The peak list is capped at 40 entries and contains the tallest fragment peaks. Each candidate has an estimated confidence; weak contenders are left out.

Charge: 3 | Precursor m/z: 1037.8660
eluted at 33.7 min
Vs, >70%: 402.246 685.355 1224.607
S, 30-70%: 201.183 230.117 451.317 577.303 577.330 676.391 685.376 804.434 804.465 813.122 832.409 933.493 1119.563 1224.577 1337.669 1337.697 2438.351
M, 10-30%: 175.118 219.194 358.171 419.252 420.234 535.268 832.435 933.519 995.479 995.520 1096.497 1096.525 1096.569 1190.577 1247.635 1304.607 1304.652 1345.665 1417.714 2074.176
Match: [iTRAQ8plex]-GTNVQEGEAGGITQQIGATYFPADNIR 0.99
PTMs: an iTRAQ 8-plex tag on the N-terminus
Monoisotopic mass: 3110.5576 Da
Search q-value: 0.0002
Order taken from the database: G1-N3, G7-E8, T13-Q15, G17-A18, P22-D24, N25-I26
What each peak is:
ion	m/z
y11	1224.61
y6	685.36
y3	402.25
b4	676.39
y12	1337.70
b3	577.33
b5	804.47
b6	933.49
b8	1119.56
b11	1304.65
y7	832.44
y1	175.12
y8	995.48
b9	1190.58
b12	1417.71
y9	1096.53
int TQQ	358.17
b10	1247.64

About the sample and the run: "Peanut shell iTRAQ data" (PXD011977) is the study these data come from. The sample material stems from Arachis hypogaea. The sample: run type: fraction series; material: shell; extract: high-pH reversed-phase peptide fraction; itraq channels: mixed treatment conditions. Proteins were proteolysed with trypsin. Note that the instrument was TripleTOF 5600.